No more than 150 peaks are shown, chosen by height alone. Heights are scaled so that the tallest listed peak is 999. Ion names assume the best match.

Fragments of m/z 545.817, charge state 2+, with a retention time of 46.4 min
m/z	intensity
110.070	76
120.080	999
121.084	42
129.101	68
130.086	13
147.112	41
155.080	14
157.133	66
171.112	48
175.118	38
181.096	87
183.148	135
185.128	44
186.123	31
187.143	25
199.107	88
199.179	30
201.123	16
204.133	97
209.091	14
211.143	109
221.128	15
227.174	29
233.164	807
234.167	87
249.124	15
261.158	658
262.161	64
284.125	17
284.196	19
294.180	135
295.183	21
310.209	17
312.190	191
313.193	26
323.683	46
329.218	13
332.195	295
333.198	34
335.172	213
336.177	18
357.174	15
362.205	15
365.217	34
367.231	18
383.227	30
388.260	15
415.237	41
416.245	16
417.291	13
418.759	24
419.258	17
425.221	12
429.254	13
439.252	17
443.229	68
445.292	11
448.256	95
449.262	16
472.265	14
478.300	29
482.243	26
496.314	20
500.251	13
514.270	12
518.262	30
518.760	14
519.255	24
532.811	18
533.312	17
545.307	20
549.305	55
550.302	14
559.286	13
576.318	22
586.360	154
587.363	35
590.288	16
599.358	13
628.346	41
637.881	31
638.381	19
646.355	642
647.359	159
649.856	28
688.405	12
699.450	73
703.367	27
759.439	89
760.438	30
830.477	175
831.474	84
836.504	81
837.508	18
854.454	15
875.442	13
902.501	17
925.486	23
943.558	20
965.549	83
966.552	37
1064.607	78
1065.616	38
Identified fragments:
- y1, 147.11
- y2, 204.13
- y3, 335.17
- y4, 448.26
- y5, 549.31
- y6, 646.36
- y6^2, 323.68
- y7, 759.44
- y8, 830.48
- y9, 943.56
- b2, 261.16
- b3, 332.20
- y1-H2O, 129.10
- y1-NH3, 130.09
- y2-H2O, 186.12
- y6-H2O, 628.35
- a2, 233.16
- int. LA-CO, 157.13
- int. PT-CO, 171.11
- int. PT-H2O, 181.10
- int. IP-CO, 183.15
- int. LA, 185.13
- int. PT, 199.11
- int. IP, 211.14
- int. IPT-H2O, 294.18
- int. IPT, 312.19
- int. AIPT, 383.23
- int. PTIM, 443.23
- int. PTIMG, 500.25
- immonium F, 120.08
- immonium F M+1, 121.08
- a2 M+1, 234.17
- b2 M+1, 262.16
- int. IPT-H2O M+1, 295.18
- int. IPT M+1, 313.19
- b3 M+1, 333.20
- y3 M+1, 336.18
- y4 M+1, 449.26
- y6 M+1, 647.36
- y7 M+1, 760.44
- y8 M+1, 831.47
Call: FLAIPTIMGK
Confidence: very strong, 99%
PTMs: none
Molecular formula: C52H87N11O12S
Monoisotopic mass: 1089.6256 Da
Cleavages seen: 9 of 9
Order not fixed by the main ion series: none
Probable co-eluting peptide: IFTPIVEHLGLQIR [z=3] - y1 175.12, b3 362.21, y5 586.36, y6 699.45, y7 836.50, y8 965.55

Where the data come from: Proteins were subjected to digestion with trypsin. Instrument: Orbitrap Exploris 480; fragmentation: HCD.